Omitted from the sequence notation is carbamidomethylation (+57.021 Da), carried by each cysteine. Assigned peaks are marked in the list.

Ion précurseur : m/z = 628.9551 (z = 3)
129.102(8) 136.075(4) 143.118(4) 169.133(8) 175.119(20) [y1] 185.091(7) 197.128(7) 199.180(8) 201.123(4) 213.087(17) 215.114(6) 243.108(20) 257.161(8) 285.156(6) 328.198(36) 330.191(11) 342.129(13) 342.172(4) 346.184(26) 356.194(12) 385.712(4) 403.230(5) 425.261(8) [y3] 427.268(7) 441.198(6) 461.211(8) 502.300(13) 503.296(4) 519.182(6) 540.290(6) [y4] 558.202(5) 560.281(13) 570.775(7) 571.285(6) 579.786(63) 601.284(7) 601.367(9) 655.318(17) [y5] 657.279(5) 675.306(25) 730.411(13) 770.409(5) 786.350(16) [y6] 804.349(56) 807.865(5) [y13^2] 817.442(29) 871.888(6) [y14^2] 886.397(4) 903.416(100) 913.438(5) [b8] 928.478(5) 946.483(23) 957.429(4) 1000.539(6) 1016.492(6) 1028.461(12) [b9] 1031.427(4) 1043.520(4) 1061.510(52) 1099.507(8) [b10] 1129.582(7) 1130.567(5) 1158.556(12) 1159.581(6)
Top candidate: AAQIREEDDAMDDLHR
Confidence: very likely, 90%
Mods: none
Chemical formula: C75H121N25O30S
Theoretical neutral mass: 1883.8432 Da
From protein: Phosphate-specific transport system accessory protein PhoU homolog 2 (phoU2, P9WI95)
Protein's organism: Mycobacterium tuberculosis
Measured neutral mass: 1883.843 Da

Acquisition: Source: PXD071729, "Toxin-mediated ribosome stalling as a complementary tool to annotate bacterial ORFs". The analysed material came from Mycobacterium tuberculosis H37Rv. Peptides were generated by digestion with trypsin. MS used: Orbitrap Eclipse.